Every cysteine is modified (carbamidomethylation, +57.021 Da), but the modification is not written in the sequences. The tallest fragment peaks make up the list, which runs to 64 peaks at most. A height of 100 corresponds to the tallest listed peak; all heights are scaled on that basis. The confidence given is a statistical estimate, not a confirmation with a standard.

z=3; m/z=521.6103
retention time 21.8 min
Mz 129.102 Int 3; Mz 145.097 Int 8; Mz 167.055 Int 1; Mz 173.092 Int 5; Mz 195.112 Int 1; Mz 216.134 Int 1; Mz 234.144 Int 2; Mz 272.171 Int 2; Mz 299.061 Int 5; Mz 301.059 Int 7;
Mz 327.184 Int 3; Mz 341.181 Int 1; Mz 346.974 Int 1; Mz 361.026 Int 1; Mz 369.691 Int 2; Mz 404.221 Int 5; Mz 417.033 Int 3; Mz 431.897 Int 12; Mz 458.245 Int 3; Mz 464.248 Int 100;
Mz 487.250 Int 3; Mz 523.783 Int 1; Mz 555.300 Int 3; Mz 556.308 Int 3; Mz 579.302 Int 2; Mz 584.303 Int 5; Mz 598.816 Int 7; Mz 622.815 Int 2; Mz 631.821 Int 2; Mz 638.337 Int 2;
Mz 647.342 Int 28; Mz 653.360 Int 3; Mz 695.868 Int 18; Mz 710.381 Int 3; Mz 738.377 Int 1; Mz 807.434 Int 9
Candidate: TAPPSSSKPGPPPQSK
Match confidence: secure, 99%
Precursor error: -0.6 ppm; Explained intensity: 87%; Backbone bonds with an ion: 9 of 15; Residues the ladder does not order: T1-A2, S6-K8, P12-Q14, S15-K16
Fragment annotation: 234.144: y2 +SK, 556.308: y5 +PPQ, 653.360: y6 +P, 327.184: y6^2, 710.381: y7 +G, 807.434: y8 +P, 404.221: y8^2, 555.300: y11^2 +SSK, 598.816: y12^2 +S, 647.342: y13^2 +P, 431.897: y13^3, 695.868: y14^2 +P, 464.248: y14^3, 173.092: b2 +TA, 129.102: y1-H2O, 216.134: y2-H2O, 638.337: y13-H2O^2, 738.377: b8-H2O, 369.691: b8-H2O^2, 145.097: a2, 487.250: internal PSSSK, 584.303: internal PPSSSK

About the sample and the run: In terms of species, the sample is from Homo sapiens. Fragmentation by HCD.